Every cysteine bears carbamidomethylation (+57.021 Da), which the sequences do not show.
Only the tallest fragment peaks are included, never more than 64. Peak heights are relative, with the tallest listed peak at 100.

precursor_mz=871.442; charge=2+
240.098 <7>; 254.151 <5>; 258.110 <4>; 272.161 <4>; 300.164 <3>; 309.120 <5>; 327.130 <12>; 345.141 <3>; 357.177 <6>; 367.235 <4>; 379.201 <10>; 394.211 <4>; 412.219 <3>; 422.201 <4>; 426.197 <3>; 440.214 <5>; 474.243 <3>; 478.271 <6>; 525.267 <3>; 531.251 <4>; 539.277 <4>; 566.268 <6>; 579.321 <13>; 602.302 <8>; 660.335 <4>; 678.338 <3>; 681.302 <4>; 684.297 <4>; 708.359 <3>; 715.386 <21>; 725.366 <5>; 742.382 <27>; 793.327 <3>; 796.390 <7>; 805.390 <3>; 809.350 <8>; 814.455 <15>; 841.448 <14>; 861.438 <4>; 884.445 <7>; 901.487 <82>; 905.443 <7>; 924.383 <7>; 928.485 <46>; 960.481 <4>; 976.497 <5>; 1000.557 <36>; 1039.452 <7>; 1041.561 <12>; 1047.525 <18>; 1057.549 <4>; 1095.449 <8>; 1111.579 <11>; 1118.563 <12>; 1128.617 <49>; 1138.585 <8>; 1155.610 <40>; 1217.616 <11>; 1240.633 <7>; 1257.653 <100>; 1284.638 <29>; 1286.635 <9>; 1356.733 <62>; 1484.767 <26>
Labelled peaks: y3 +TMK (379.201); y4 +V (478.271); y5 +T (579.321); y6 +Y (742.382); y7 +V (841.448); y8 +S (928.485); y9 +L (1041.561); y10 +N (1155.610); y11 +E (1284.638); y13 +SL (1484.767); b2 +EQ (258.110); b3 +S (345.141); y6-NH3 (725.366); y7-H2O^2+ (412.219); y10-NH3 (1138.585); b2-H2O (240.098); b3-H2O (327.130); b4-H2O (440.214); b7-H2O (796.390); internal-LEN (357.177)
Sequence: EQSLENLSVYTVTMK
Confidence: very strong, 99%
Other contenders: none found
Mods: none
Calculated mass: 1740.8604 Da
Share of listed intensity explained: 33%
Precursor neutral mass: 1740.869 Da
Order not fixed by the main ion series: E1-Q2, T13-K15
Looks chimeric with: LASIVEQVSVLQNQGR (2+, m/z 870.99): b3 (272.161); y4 (474.243); y5 (602.302); y6 (715.386); y7 (814.455); y8 (901.487); y9 (1000.557); y10 (1128.617); y11 (1257.653); y12 (1356.733)

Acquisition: Organisms in this study: Homo sapiens and Toxoplasma gondii RH. Sample details: strain: RH AP2XII-1 mAID / AP2XI-2 mAID; material: infected human foreskin fibroblast cells; genotype: AP2XII-1 and AP2XI-2 conditional double knockdown (auxin-inducible degron); treatment: indole-3-acetic acid (AP2 depletion); time: 48 h; medium: DMEM with 10% fetal bovine serum. The digest was prepared with trypsin. What were the spectra measured on? Q Exactive HF.